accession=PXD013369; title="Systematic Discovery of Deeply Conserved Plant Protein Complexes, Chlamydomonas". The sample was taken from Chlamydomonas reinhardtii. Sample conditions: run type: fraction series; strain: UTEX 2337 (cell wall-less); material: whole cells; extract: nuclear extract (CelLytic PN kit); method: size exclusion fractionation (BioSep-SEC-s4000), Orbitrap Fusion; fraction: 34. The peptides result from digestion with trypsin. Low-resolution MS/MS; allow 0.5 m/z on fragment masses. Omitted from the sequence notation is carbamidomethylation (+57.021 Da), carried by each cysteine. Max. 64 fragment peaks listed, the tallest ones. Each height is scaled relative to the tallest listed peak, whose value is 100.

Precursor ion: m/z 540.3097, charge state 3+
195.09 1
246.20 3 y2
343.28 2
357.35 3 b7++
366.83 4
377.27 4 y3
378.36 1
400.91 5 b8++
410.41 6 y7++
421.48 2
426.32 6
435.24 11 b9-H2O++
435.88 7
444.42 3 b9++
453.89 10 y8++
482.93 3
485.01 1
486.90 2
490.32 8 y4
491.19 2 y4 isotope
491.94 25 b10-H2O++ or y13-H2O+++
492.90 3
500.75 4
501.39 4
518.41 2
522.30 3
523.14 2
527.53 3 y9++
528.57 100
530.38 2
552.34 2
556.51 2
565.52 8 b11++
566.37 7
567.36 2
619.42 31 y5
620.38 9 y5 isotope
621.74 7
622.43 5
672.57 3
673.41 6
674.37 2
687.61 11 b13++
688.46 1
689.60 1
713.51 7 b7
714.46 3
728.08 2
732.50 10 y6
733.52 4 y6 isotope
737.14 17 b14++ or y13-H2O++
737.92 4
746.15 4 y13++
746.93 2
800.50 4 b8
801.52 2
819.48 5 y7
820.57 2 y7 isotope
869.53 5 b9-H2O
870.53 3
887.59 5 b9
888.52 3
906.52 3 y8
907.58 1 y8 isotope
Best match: GALKPVFSSIEIMVK
Match confidence: firm
Modifications: none; Formula: C75H127N17O20S; Monoisotopic mass: 1617.9164 Da; Backbone bonds with an ion: 9 of 14; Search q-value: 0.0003; Protein: Pherophorin domain-containing protein (CHLRE_06g263700v5, A0A2K3DMU5); Protein's organism: Chlamydomonas reinhardtii; Precursor neutral mass: 1617.907 Da; Order not shown by the fragments: G1-A2, L3-V6, V14-K15